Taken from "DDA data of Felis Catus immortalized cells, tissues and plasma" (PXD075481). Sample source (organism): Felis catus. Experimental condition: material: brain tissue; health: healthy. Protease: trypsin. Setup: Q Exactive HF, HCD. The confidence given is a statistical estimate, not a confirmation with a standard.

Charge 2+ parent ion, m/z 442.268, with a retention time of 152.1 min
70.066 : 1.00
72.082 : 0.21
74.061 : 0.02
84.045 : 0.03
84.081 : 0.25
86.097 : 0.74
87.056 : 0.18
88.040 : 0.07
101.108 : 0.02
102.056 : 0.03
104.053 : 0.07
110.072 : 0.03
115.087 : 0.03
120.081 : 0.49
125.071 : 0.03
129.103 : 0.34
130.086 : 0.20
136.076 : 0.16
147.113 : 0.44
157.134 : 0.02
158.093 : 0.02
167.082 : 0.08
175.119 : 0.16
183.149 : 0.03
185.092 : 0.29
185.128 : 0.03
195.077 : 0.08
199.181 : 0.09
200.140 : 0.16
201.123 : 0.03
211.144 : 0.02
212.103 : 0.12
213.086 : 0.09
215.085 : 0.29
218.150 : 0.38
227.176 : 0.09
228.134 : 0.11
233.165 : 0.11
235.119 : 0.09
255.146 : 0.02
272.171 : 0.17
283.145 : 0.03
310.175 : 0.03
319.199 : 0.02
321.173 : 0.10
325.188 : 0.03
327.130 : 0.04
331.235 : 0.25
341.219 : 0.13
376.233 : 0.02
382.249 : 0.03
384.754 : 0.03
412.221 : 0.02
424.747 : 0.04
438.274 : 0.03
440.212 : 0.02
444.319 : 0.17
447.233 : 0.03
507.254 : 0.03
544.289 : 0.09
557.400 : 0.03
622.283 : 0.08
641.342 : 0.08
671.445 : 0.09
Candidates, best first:
- DPNIIIAK [very high, 99%]
Mods: none | Share of listed intensity explained: 68% | Backbone bonds with an ion: 7 of 7 | Protein: Protein disulfide-isomerase (PDIA3, A0ABI8ACP4) | Organism: Felis catus | Neutral mass: 882.521 Da | Stretches of unproven order: none
Identified fragments:
147.113	y1
218.150	y2
331.235	y3
444.319	y4
557.400	y5
671.445	y6
384.754	y7^2+
213.086	b2
327.130	b3
440.212	b4
129.103	y1-H2O
130.086	y1-NH3
200.140	y2-H2O
201.123	y2-NH3
195.077	b2-H2O
88.040	a1
185.092	a2
412.221	a4
157.134	int IA-CO
185.128	int IA
199.181	int II-CO
212.103	int PN
227.176	int II
228.134	int NI
325.188	int PNI
341.219	int NII
438.274	int PNII
70.066	P immonium
84.081	K-NH3 immonium
86.097	L/I immonium
87.056	N immonium
101.108	K immonium